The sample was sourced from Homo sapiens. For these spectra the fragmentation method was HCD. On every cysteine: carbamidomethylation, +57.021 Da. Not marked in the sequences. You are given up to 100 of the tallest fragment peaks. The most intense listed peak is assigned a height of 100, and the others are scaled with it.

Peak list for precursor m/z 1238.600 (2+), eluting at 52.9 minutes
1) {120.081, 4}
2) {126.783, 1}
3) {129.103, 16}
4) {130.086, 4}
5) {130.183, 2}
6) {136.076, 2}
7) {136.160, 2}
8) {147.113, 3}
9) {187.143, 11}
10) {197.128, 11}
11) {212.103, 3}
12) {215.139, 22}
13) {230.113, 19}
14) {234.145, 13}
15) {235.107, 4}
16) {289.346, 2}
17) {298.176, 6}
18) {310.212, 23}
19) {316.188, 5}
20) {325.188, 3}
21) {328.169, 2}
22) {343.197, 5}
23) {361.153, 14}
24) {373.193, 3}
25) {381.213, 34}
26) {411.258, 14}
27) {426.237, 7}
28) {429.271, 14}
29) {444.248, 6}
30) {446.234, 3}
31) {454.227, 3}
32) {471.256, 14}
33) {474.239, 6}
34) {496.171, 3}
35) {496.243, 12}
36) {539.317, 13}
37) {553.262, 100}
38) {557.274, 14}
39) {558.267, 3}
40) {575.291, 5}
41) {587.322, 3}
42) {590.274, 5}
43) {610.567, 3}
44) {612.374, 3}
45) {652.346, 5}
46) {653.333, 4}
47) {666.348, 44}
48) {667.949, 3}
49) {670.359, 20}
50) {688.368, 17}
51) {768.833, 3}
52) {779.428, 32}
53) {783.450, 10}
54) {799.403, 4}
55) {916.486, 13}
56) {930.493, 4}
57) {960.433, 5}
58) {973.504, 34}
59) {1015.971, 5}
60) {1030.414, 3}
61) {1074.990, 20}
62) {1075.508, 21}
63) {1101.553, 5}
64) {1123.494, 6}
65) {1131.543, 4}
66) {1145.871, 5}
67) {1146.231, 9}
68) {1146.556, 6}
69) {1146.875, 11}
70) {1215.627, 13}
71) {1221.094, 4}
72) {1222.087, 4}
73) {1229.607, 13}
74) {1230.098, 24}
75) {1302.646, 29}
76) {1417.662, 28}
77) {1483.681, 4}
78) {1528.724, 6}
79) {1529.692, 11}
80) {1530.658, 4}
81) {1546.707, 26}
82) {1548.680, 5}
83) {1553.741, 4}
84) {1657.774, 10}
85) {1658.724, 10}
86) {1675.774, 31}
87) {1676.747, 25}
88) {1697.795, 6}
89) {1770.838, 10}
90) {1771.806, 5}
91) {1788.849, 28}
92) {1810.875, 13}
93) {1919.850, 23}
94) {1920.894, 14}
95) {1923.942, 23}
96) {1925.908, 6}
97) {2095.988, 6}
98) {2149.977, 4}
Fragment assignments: F immonium = 120.08, y1-H2O = 129.10, y1-NH3 = 130.09, y1 = 147.11, a2 = 187.14, b2-H2O = 197.13, internal-TQ-H2O = 212.10, b2 = 215.14, internal-TQ = 230.11, y2 = 234.15, internal-FS = 235.11, internal-TIT-H2O = 298.18, b3-H2O = 310.21, internal-TIT = 316.19, internal-ITQ-H2O = 325.19, internal-ITQ = 343.20, internal-TQM = 361.15, internal-QML = 373.19, y3 = 381.21, b4-H2O = 411.26, b4 = 429.27, internal-TITQ = 444.25, internal-ITQM = 474.24, y4 = 496.24, b5-H2O = 539.32, y5 = 553.26, y6 = 666.35, b6-H2O = 670.36, b6 = 688.37, y7 = 779.43, b7-H2O = 783.45, y8 = 916.49, b8 = 930.49, y17++ = 960.43, y9 = 973.50, y18-NH3++ = 1015.97, y19++ = 1074.99, y10 = 1101.55, y20++ = 1131.54, y11 = 1215.63, p-H2O++ = 1229.61, p-NH3++ = 1230.10, y12 = 1302.65, y13 = 1417.66, y14-H2O = 1528.72, y14-NH3 = 1529.69, y14 = 1546.71, y15-H2O = 1657.77, y15-NH3 = 1658.72, y15 = 1675.77, b15 = 1697.80, y16-H2O = 1770.84, y16-NH3 = 1771.81, y16 = 1788.85, b16 = 1810.88, y17 = 1919.85, b17 = 1923.94, b19 = 2095.99
Sequences that fit:
  ITITQMLEEDSNQGHLIGDFSK, probability 99%
Formula: C106H170N28O38S
Cleavages seen: 20 of 21
From protein: M-phase inducer phosphatase 3 (CDC25C, P30307)
Protein positions: 267-288
Organism: Homo sapiens
Stretches of unproven order: I1-T2